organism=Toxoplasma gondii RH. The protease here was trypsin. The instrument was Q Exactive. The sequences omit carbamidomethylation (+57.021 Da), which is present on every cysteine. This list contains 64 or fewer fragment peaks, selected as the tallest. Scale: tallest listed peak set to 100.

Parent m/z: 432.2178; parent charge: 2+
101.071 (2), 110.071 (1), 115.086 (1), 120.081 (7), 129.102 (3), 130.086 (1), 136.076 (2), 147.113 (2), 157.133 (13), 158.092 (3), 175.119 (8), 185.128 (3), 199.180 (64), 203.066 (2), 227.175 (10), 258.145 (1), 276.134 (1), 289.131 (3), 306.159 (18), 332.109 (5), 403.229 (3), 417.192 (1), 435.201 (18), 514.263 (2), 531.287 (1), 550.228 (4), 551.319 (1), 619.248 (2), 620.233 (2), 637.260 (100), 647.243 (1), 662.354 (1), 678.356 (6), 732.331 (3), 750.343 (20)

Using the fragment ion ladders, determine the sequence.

At charge 2+, a precursor m/z of 432.2178 gives a neutral mass of 862.421 Da.

For the y series, read from the C-terminus and start from water plus a proton (19.018):
y1 175.119: +156.101 = R
y2 306.159: +131.040 = M
y3 435.201: +129.042 = E
y4 550.228: +115.027 = D
y5 637.260: +87.032 = S
y6 750.343: +113.083 = L/I
How far from the last y ion to MH+? 113.09 = L/I

Matched to IISDEMR, 862.422 Da calc. The masses do not tell L from I, so that choice is not read from the ladders.

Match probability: 99%
Peaks accounted for: 175.12 -> y1+ +R, 306.16 -> y2+ +M, 435.20 -> y3+ +E, 550.23 -> y4+ +D, 637.26 -> y5+ +S, 750.34 -> y6+ +I, 227.18 -> b2+ +II, 158.09 -> y1-NH3+, 289.13 -> y2-NH3+, 417.19 -> y3-H2O+, 619.25 -> y5-H2O+, 620.23 -> y5-NH3+, 732.33 -> y6-H2O+, 199.18 -> a2+, 203.07 -> internal-SD, 332.11 -> internal-SDE